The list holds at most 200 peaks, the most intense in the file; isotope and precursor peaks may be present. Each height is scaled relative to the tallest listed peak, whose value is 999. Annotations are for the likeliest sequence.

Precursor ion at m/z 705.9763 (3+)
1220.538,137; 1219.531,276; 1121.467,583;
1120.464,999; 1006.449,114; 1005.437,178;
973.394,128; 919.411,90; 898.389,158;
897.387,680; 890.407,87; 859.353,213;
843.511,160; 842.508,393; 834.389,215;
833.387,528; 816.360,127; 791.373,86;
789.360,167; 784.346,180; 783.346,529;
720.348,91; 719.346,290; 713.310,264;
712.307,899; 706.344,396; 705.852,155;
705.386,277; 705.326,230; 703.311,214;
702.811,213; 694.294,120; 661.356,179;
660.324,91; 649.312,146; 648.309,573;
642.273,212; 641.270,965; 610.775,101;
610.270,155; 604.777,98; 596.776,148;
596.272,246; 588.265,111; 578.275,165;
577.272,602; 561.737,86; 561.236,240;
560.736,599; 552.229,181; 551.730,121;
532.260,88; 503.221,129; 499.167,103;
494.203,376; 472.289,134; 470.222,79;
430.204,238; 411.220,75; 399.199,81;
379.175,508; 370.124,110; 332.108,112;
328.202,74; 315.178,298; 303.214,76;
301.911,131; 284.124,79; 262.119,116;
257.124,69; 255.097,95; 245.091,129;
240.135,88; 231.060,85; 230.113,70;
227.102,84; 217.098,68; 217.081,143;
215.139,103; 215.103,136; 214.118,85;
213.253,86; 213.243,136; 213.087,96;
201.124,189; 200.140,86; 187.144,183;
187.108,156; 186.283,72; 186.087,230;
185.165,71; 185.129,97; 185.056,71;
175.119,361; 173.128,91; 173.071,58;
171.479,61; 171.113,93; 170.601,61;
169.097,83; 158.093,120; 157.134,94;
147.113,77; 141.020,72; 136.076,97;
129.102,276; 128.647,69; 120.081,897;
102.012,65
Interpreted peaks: y1 (175.119); y3 (379.175); y4 (494.203); y5 (641.270); y6 (712.307); y7 (783.346); y8 (897.387); b2 (262.119); b4 (532.260); b5 (660.324); b6 (789.360); b7 (890.407); b8 (1005.437); b8 2+ (503.221); b9 (1120.464); b9 2+ (560.736); b10 (1219.531); b10 2+ (610.270); b12 2+ (702.811); y1-NH3 (158.093); y3-CH4SO (315.178); y4-CH4SO (430.204); y5-CH4SO (577.272); y6-CH4SO (648.309); y6-H2O (694.294); y7-CH4SO (719.346); y8-CH4SO (833.387); b2-NH3 (245.091); b9-H2O 2+ (551.730); NA internal (186.087); DV-CO internal (187.108); VN internal (214.118); DV internal (215.103); TN(+0.98) internal (217.081); N(+0.98)D internal (231.060); NAA internal (257.124); TN(+0.98)D internal (332.108); imm F (120.081); b9 2+ 13C (561.236); b9 2+ 13C2 (561.737); y5-CH4SO 13C (578.275); b10 2+ 13C (610.775); y5 13C (642.273); y6-CH4SO 13C (649.312); b12 2+ 13C (703.311); y6 13C (713.310); y7-CH4SO 13C (720.348); y7 13C (784.346); y8-CH4SO 13C (834.389); y8 13C (898.389); b8 13C (1006.449); b9 13C (1121.467); b10 13C (1220.538)
First choice: FNNRQETN(+0.98)DVNAAFDGM(+15.99)R (confident, 99%)
Mods: deamidation on N8 and oxidation on M17
Bonds covered: 14 of 17
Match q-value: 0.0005

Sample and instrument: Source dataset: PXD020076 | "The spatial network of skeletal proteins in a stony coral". This one is from Stylophora pistillata. The study maps spatial protein–protein interactions among the organic matrix proteins embedded in the skeleton of the stony coral Stylophora pistillata. Cleaned, powdered skeleton was chemically cross-linked with BS3, then decalcified in EDTA, giving EDTA-soluble and EDTA-insoluble protein fractions. Cross-linked peptides were identified by tandem mass spectrometry to build interaction networks. Digestion: trypsin. Instrument = Q Exactive HF.